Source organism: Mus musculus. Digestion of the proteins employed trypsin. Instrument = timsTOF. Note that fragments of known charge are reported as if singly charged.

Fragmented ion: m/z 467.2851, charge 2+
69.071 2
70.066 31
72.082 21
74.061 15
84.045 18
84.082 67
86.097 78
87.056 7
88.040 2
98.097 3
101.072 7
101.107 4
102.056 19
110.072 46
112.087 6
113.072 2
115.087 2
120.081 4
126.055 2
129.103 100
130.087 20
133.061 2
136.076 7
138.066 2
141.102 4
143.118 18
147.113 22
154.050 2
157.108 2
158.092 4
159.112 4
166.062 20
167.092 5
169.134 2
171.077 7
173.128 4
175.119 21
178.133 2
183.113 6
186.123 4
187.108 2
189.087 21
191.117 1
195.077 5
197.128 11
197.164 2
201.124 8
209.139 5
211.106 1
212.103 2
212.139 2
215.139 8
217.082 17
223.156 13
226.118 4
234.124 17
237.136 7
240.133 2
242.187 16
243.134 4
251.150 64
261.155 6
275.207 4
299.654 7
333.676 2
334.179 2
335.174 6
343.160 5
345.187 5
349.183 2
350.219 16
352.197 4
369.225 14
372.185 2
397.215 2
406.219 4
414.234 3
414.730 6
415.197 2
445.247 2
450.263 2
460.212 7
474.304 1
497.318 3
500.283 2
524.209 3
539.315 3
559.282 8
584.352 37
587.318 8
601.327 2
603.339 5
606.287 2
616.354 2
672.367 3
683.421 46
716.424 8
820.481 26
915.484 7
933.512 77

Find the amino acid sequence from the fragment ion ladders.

In neutral form, the 2+ precursor at m/z 467.2851 has a mass of 932.556 Da.

Start at 19.018 (water plus a proton) and follow the y series from the C-terminus:
y1 175.119: +156.101 = R
y3 369.225: +194.106 = a mass that would fit P + P
y4 497.318: +128.093 = K
y5 584.352: +87.034 = S
y6 683.421: +99.069 = V
y7 820.481: +137.060 = H
Going from the last y ion to the whole peptide (MH+): 113.08 = L/I

Stepping through the b ions from the N-terminus, beginning from a proton (1.007):
b2 251.150: +250.143 = perhaps H + L/I (order unknown)
b3 350.219: +99.069 = V

These singly charged ions give only part of the sequence: LHVSK<gap 194.106>R. Leu and Ile weigh the same, so both are written L.

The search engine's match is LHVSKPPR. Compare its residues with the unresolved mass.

PP weighs 194.106, for the gap of 194.106.
The whole peptide comes to 932.556 Da, against 932.556 measured.

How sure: 0.99
Explained peaks: 70.066 = imm P, 72.082 = imm V, 84.082 = imm K-NH3, 86.097 = imm L/I, 101.107 = imm K, 110.072 = imm H, 112.087 = imm R-NH3, 157.108 = y1-H2O, 158.092 = y1-NH3, 175.119 = y1, 223.156 = a2, 251.150 = b2, 350.219 = b3, 352.197 = y3-NH3, 369.225 = y3, 497.318 = y4, 584.352 = y5, 683.421 = y6, 820.481 = y7